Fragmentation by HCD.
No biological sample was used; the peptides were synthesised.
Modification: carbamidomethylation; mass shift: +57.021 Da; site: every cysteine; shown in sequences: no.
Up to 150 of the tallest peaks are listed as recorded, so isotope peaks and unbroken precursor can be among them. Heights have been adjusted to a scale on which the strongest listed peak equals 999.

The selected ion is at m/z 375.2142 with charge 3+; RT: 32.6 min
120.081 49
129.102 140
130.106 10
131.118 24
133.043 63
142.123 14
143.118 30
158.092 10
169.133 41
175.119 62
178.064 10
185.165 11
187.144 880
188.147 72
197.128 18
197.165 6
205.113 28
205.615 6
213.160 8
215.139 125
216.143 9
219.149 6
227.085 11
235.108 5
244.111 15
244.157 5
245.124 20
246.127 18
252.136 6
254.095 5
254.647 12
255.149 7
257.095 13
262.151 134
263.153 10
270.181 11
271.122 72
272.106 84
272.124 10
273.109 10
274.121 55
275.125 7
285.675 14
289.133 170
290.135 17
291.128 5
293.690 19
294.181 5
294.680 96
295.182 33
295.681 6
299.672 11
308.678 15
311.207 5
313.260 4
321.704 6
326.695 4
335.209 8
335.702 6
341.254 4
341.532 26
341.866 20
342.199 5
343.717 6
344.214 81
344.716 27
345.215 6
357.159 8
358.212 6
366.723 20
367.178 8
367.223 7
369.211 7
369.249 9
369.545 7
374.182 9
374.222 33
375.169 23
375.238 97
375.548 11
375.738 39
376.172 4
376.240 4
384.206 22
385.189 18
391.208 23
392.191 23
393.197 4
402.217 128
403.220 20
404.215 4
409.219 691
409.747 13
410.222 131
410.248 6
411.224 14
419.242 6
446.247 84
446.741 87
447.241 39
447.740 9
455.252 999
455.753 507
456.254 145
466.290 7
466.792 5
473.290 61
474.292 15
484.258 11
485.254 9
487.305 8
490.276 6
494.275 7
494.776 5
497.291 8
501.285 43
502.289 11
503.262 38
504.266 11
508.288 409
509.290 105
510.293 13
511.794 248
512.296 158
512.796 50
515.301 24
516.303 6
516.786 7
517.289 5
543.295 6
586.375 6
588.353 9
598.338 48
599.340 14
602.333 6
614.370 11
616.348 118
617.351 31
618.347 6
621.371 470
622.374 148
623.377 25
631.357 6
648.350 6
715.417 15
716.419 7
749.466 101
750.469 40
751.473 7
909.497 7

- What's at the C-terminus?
  R = arginine.

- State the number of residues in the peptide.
  The peptide has 9 residues.

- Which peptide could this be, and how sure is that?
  {"TLCKLVFSR": 0.99}

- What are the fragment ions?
  y7 2+ 455.252 | a2 187.144 | y3 409.219 | y7 2+ iso1 455.753 | y5 621.371 | y4 508.288 | y8 2+ 511.794 | internal CK 289.133 | y8 2+ iso1 512.296 | y5 iso1 622.374 | y7 2+ iso2 456.254 | y2 262.151 | y3 iso1 410.222 | internal LCK 402.217 | b2 215.139 | b5 616.348 | y4 iso1 509.290 | y6 749.466 | y7-NH3 2+ 446.741 | y7-H2O 2+ 446.247 | a2 iso1 188.147 | immonium C(cam) 133.043 | y1 175.119 | internal LC 274.121 | y8 2+ iso2 512.796 | immonium F 120.081 | b5-H2O 598.338 | internal CKLV 501.285 | y6 iso1 750.469 | y7-NH3 2+ iso1 447.241 | b4 503.262 | b5 iso1 617.351 | y3 2+ 205.113 | y8 3+ 341.532 | y5 iso2 623.377 | internal LCKL 515.301 | y3-NH3 392.191 | y3-H2O 391.208 | y6-NH3 2+ 366.723 | internal LCK iso1 403.220 | y2-NH3 245.124 | y8 3+ iso1 341.866 | internal LC-CO 246.127 | b2-H2O 197.128 | internal CK iso1 290.135 | b6 715.417 | b5 2+ 308.678 | y3 iso2 411.224 | b5-H2O iso1 599.340 | y4 iso2 510.293 | y4 2+ 254.647 | internal CKLV iso1 502.289 | b4 iso1 504.266 | internal LV-CO 185.165 | b5-H2O 2+ 299.672 | y2 iso1 263.153 | y1-NH3 158.092 | b2 iso1 216.143 | y7-NH3 2+ iso2 447.740 | a5 588.353 | b4-H2O 485.254 | internal LV 213.160 | b3-H2O 357.159 | y6 iso2 751.473 | y7 909.497 | b6 iso1 716.419 | precursor-H2O 3+ 369.211 | precursor-H2O 3+ iso1 369.545 | y6-NH3 2+ iso1 367.223 | internal LC iso1 275.125 | y4 2+ iso1 255.149 | y4-H2O 490.276 | internal LCKL iso1 516.303 | b6 2+ 358.212 | b4 2+ 252.136 | y3 2+ iso1 205.615 | internal FS 235.108 | y8 3+ iso2 342.199 | y3-NH3 iso1 393.197 | internal KLV 341.254